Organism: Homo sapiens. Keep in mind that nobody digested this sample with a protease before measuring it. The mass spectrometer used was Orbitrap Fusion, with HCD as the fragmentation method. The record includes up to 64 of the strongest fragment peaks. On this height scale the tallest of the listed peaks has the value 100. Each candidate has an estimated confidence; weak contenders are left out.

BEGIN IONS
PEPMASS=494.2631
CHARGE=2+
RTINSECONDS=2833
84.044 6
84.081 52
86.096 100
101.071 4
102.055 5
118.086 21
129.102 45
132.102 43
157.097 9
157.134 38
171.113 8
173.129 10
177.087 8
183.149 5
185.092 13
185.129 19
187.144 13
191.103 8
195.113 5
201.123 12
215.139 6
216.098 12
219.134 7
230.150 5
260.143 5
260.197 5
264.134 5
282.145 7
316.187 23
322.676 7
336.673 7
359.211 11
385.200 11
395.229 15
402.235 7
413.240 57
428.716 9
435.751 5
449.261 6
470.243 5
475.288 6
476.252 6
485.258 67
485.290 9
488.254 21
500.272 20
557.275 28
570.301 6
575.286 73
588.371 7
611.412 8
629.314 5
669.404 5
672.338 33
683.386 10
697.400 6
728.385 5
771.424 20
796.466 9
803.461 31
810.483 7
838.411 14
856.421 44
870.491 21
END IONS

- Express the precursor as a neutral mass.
  Subtract 1.00728 from the m/z and multiply the result by 2: 986.512 Da.

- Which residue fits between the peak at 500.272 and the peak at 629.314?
  Delta = 129.042; match: glutamate (E) (residue mass 129.043).

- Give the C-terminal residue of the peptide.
  Residue: leucine or isoleucine (L/I).

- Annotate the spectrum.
  Imm-E-H2O (84.044) | Imm-K-NH3 (84.081) | Imm-L/I (86.096) | Imm-E (102.055) | y1 (132.102) | int. SP-CO (157.097) | int. SP (185.092) | int. PP (195.113) | y2-H2O (201.123) | y2 (219.134) | b2 (260.143) | int. SPP-H2O (264.134) | int. SPP (282.145) | y3 (316.187) | b6²⁺ (336.673) | b3 (359.211) | b7²⁺ (385.200) | y4-H2O (395.229) | y4 (413.240) | b8²⁺ (428.716) | b4-H2O (470.243) | precursor-H2O²⁺ (485.258) | b4 (488.254) | y5 (500.272) | b5-H2O (557.275) | b5 (575.286) | y6 (629.314) | b6 (672.338) | y7 (728.385) | b8-H2O (838.411) | b8 (856.421)

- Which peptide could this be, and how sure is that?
  KMVESPPSL
Reliability: 99%
Next best: n/a

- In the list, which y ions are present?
  y1, y2, y3, y4, y5, y6 and y7.